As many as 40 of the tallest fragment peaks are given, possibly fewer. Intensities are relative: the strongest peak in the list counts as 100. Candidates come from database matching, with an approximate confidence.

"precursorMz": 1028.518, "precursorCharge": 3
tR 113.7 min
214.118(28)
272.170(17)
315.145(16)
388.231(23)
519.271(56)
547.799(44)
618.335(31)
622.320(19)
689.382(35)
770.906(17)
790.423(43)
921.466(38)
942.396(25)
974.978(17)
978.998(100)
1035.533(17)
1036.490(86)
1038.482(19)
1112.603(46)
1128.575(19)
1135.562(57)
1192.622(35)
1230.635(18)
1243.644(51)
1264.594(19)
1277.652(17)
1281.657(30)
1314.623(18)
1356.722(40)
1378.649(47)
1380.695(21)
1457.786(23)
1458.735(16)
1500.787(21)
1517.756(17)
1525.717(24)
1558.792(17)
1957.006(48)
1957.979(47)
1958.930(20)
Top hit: RLVEVQQTSAMLTTFNEVDMTAVMNVR
Conf.: 0.99
Modified residues: none
Chemical formula: C130H219N37O43S3
Calculated mass: 3082.5250 Da
Intensity explained: 58%
Bonds covered: 15 of 26
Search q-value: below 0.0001
Protein: Dihydrolipoyllysine-residue succinyltransferase component of 2-oxoglutarate dehydrogenase complex (BATR1942_08350, A0ABM5LXY8)
Protein positions: 202-228
Organism: Bacillus atrophaeus
Measured neutral mass: 3082.532 Da
Order not shown by the fragments: R1-A10, N25-R27
Explained peaks:
y9	1036.490
y10	1135.562
y4	519.271
b11	1243.644
y12	1378.649
b10	1112.603
b10-H2O^2	547.799
y7	790.423
b12	1356.722
y8	921.466
y6	689.382
y5	618.335
internal-NV	214.118
y13	1525.717
b13	1457.786
y3	388.231
y11	1264.594
b11^2	622.320
b17^2	974.978
b14-H2O^2	770.906

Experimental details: The sample comes from Bacillus atrophaeus ATCC 9372. Sample details: strain: ATCC 9372; material: spores; extract: SDS-PAGE single band, trypsin digest. Digestion protease: trypsin. Instrument used: Q Exactive HF.